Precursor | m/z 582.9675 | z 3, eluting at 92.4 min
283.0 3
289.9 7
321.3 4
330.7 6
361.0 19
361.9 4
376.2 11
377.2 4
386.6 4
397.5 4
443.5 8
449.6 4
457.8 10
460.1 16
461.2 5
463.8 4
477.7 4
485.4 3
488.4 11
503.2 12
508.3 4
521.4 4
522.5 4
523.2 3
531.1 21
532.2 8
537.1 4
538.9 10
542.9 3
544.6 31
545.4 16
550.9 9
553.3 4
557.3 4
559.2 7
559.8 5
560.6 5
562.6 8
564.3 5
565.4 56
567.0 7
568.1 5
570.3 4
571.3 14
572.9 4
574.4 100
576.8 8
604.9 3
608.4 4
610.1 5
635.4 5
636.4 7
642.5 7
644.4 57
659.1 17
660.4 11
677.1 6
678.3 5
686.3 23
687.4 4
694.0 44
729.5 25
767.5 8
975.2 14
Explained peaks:
289.9	y2 +DR
361.0	y3 +A
460.1	y4 +V
531.1	y5 +A
659.1	y6 +Q
386.6	y7(2+) +I
537.1	y10(2+) +TEA
975.2	b6
488.4	b6(2+)
544.6	b7(2+) +I
644.4	b9(2+) +QA
694.0	b10(2+) +V
729.5	b11(2+) +A
576.8	parent-H2O(3+)
361.9	y3 M+1
461.2	y4 M+1
532.2	y5 M+1
Top candidate: (tmt)-EEWTEAIQAVADR
Match probability: 99%
Other possibilities: n/a
Formula: C73[13C]4H120N19[15N]O26
Protein: RAC-gamma serine/threonine-protein kinase (AKT3, Q9Y243)
Residues: 96-108

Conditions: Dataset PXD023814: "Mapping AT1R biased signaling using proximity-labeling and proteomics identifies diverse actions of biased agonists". Species: Homo sapiens. Sample conditions: material: cells (streptavidin-enriched proximity-labeled proteins); genotype: doxycycline-inducible AT1R-APEX overexpression; extract: biotin-streptavidin enrichment; method: TMT multiplexed labeling, Orbitrap. The digest was prepared with trypsin. These are CID spectra. Fragments were measured at unit resolution, so match them within 0.5 m/z.